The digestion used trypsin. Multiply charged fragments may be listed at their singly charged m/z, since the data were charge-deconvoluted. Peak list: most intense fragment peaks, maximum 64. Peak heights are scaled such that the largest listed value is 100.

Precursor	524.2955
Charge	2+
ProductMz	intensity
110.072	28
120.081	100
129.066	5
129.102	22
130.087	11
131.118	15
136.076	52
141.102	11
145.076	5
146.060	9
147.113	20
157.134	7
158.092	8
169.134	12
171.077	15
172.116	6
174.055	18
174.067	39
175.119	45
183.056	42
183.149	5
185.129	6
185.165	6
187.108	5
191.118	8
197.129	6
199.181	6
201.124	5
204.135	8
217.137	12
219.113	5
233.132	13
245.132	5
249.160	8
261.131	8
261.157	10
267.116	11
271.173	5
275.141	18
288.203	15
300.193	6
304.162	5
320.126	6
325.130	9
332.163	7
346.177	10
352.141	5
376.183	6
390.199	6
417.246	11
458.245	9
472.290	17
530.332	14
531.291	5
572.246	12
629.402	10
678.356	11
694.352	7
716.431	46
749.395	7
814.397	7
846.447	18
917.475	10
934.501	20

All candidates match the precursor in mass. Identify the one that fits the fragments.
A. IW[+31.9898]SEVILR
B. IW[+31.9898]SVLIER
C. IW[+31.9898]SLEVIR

B
Matches among the b and y ions: 6 for A, 8 for B and 6 for C.

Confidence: 90%
Peak annotations: y6+ 716.431, y1+ 175.119, y7+ 934.501, y4+ 530.332, y3+ 417.246, y5+ 629.402, y7-NH3+ 917.475, y1-NH3+ 158.092, b2+ 332.163, y2+ 304.162